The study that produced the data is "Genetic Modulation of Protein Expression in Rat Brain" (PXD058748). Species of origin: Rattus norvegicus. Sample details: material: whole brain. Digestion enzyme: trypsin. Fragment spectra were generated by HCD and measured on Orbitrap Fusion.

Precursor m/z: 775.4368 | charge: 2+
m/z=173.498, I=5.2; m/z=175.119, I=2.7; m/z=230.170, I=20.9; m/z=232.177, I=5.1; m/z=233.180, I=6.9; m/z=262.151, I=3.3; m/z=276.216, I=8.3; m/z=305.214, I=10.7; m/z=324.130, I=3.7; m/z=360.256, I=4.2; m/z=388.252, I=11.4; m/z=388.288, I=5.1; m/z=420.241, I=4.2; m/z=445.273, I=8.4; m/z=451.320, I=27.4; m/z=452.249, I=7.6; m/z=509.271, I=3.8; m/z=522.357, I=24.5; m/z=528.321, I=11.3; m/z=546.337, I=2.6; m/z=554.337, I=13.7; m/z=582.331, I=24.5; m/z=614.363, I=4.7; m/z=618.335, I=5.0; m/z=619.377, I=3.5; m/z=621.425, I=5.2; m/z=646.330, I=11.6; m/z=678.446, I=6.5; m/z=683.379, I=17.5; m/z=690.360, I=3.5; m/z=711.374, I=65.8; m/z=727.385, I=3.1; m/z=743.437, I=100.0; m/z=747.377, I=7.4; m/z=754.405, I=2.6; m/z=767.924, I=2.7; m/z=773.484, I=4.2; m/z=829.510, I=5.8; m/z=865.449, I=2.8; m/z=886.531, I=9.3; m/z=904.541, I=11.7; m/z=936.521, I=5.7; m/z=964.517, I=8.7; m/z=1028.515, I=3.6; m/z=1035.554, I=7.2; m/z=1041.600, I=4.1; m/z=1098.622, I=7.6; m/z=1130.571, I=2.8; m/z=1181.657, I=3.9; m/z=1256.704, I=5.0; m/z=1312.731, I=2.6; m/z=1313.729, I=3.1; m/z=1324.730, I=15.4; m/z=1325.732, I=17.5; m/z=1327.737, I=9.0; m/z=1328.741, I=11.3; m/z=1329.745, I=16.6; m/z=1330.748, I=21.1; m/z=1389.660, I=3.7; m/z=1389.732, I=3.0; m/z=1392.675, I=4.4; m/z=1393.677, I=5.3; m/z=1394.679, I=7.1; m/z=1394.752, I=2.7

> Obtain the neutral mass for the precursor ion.
1548.859 Da [(m/z − 1.00728) × 2].

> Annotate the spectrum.
743.437,parent-CH4SO++
711.374,b4-CH4SO
451.320,y1
522.357,y2
582.331,b3-CH4SO
904.541,y6
646.330,b3
388.252,y5++
305.214,intact tag
886.531,y6-H2O
964.517,b7-CH4SO
445.273,b2-CH4SO
1098.622,y8
452.249,b1
1035.554,b8-CH4SO
678.446,y4
621.425,y3
618.335,a3
1041.600,y7
509.271,b2
324.130,int GHE
1028.515,b7
865.449,b6-CH4SO

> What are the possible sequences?
[+304.2071]-M[+15.9949]GHEPGVAK[+304.2071] - 99%

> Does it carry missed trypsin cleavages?
None.